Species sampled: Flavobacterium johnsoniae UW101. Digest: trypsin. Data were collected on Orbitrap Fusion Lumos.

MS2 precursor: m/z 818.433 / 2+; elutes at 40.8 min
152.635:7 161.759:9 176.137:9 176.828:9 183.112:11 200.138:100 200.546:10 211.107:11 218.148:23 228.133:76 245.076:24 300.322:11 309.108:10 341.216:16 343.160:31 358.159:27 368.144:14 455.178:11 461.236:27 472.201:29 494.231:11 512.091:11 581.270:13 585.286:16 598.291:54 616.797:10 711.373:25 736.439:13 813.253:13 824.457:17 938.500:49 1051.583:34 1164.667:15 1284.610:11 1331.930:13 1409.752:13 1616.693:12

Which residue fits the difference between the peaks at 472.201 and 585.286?
A residue mass of 113.084, that of leucine or isoleucine (L/I), matches the observed gap of 113.085.

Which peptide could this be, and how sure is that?
NLDELINLLHNEAK
Match probability: 99%

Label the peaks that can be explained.
200.138 (a2+) | 211.107 (b2-NH3+) | 218.148 (y2+) | 228.133 (b2+) | 245.076 (int(DE)) | 341.216 (int(LIN)) | 343.160 (b3+) | 358.159 (int(LDE)) | 455.178 (b4-NH3+) | 461.236 (y4+) | 472.201 (b4+) | 494.231 (int(LHNE)) | 581.270 (y5-NH3+) | 585.286 (b5+) | 598.291 (y5+) | 711.373 (y6+) | 824.457 (y7+) | 938.500 (y8+) | 1051.583 (y9+) | 1164.667 (y10+)

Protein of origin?
Electron transfer flavoprotein subunit beta (Fjoh_1474, A5FJW1), residues 233 to 246.

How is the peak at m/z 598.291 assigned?
That peak, m/z 598.291, is y5+: the last 5 residues (HNEAK), charge 1+.

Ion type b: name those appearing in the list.
b2, b3, b4 and b5.

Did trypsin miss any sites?
The peptide contains none.